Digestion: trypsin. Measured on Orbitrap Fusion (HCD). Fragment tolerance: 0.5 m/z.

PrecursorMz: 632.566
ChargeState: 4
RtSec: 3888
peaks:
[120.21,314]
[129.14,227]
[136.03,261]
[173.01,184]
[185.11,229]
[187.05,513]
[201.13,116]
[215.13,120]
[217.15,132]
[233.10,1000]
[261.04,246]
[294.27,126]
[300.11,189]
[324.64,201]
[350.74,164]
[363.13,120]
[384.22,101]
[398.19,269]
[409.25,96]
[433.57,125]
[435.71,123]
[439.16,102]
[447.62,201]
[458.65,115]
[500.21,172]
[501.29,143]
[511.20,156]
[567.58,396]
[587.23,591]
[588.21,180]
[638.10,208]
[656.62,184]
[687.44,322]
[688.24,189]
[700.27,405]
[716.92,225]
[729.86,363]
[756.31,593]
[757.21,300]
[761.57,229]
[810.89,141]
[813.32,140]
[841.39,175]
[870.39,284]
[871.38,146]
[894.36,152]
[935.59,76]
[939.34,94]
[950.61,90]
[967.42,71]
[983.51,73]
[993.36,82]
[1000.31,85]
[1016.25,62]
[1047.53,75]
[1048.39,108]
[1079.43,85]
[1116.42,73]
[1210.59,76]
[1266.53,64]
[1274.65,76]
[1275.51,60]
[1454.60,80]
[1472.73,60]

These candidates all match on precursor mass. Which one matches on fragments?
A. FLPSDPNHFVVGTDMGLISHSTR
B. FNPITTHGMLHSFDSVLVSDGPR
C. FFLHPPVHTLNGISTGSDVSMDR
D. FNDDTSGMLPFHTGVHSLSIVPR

A fits best. Matched fragment ions of the b and y series: 21 for A, 2 for B, 3 for C and 2 for D.

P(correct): 0.99
Matched peaks:
233.10 a2
756.31 y21+++
587.23 y5
700.27 y6
687.44 y13++
120.21 F immonium
870.39 y8
261.04 b2
638.10 y12++
656.62 y18+++
588.21 y5 13C
500.21 y4
350.74 y6++
871.38 y8 13C
810.89 y15++
813.32 y7
294.27 y5++
435.71 y8++
363.13 y3
458.65 y13+++
1274.65 y12
983.51 y9-H2O
1116.42 y10
1275.51 y12 13C
1472.73 y14